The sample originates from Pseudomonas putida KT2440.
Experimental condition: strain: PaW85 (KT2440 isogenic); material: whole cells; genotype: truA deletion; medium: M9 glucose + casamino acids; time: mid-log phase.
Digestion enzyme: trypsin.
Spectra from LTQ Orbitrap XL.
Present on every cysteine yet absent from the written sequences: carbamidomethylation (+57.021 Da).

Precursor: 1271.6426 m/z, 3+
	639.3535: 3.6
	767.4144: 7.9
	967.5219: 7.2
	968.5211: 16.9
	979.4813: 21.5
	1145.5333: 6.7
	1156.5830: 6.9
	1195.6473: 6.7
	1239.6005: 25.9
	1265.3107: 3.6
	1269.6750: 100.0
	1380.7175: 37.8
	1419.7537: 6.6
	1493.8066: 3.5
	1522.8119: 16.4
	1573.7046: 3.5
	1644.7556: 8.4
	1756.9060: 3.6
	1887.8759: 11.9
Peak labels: y13 at 1380.72, y7 at 767.41, y9 at 967.52, y11 at 1195.65, y6 at 639.35, y14 at 1493.81
Candidate: IRVDAQMRTSLPGVYAGGDCTALGQDLTVQAVQHGK (60%)
Measured neutral mass: 3811.906 Da
Apparently also in the isolation window: GASILNVGSVAGNYPYPGSNVYGGTK, charge 2, m/z 1271.63; its peaks: y10 at 979.48, y12 at 1239.60, y16 at 1644.76, y19 at 1887.88